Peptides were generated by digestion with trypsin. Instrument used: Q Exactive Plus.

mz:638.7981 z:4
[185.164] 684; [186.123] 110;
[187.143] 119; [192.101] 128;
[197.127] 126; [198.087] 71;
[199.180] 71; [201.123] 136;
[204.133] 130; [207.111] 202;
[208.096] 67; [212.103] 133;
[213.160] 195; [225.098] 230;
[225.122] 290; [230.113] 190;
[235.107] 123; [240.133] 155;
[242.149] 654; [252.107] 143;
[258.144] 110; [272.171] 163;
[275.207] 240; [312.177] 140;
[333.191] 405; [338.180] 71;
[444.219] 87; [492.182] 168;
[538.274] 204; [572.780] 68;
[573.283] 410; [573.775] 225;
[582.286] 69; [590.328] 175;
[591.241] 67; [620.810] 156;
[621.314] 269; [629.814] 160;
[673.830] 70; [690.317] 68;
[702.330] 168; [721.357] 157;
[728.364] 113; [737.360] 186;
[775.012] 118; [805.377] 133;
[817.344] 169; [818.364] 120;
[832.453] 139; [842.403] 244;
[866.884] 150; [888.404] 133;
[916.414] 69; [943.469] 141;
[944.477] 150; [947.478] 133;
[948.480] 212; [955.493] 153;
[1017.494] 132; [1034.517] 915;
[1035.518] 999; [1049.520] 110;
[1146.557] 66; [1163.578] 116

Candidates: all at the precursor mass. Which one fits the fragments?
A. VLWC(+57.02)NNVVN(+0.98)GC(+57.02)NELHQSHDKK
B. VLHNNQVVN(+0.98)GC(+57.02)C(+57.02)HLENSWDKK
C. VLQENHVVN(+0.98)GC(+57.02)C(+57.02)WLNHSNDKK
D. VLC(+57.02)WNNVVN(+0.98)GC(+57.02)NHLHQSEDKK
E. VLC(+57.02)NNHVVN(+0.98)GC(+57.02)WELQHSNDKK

Candidate C. How many b and y ions match? 3 for A, 4 for B, 11 for C, 3 for D and 4 for E.

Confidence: confident
Peak annotations: 1035.518 (b9 isotope) | 1034.517 (b9) | 185.164 (a2) | 842.403 (y7) | 275.207 (y2) | 213.160 (b2) | 817.344 (y13 2+) | 721.357 (b6) | 955.493 (y8) | 866.884 (y14 2+) | 1017.494 (b9-NH3) | 818.364 (y20 3+) | 728.364 (y6) | 916.414 (y15 2+)